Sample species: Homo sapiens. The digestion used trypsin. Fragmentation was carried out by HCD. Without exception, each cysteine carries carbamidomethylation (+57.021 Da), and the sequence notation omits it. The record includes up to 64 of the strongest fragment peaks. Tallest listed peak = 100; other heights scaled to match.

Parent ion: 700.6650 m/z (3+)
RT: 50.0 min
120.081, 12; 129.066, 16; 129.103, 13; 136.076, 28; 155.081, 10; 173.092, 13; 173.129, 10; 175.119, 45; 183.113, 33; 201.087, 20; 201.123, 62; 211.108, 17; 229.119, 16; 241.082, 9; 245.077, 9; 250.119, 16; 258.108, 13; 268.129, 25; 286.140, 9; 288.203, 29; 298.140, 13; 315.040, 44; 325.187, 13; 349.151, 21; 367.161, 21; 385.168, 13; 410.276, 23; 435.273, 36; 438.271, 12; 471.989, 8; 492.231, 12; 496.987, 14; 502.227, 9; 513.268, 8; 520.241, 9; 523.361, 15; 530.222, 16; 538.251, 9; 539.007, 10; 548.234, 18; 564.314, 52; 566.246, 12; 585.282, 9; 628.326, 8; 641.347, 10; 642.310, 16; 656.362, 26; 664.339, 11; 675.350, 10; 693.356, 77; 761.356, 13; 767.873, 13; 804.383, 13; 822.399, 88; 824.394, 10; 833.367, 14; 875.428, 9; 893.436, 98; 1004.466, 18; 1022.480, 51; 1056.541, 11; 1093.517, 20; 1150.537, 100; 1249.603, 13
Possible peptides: {"EVSSYPSTVGAEAQ[+0.9840]EEFLR": "near certain, 99%"}
Mods: deamidation on Q14
Error: +1.7 ppm
Explained intensity: 69%
Backbone bonds with an ion: 13 of 18
Protein: DNA fragmentation factor subunit beta (DFFB, O76075)
Position in protein: 170-188
Species: Homo sapiens
Neutral mass: 2098.973 Da
Fragment matches: [(120.081, "F immonium"), (129.066, "internal-GA"), (136.076, "Y immonium"), (173.092, "internal-AE-CO"), (175.119, "y1"), (201.087, "internal-AE"), (201.123, "a2"), (211.108, "b2-H2O"), (229.119, "b2"), (258.108, "internal-GAE"), (268.129, "internal-PST-H2O"), (286.140, "internal-PST"), (288.203, "y2"), (298.140, "b3-H2O"), (385.168, "b4-H2O"), (435.273, "y3"), (513.268, "internal-PSTVGA"), (538.251, "y9-H2O++"), (548.234, "b5-H2O"), (564.314, "y4"), (566.246, "b5"), (675.350, "y5-H2O"), (693.356, "y5"), (767.873, "y14++"), (804.383, "y6-H2O"), (822.399, "y6"), (833.367, "b8-H2O"), (875.428, "y7-H2O"), (893.436, "y7"), (1004.466, "y8-H2O"), (1022.480, "y8"), (1093.517, "y9"), (1150.537, "y10"), (1249.603, "y11")]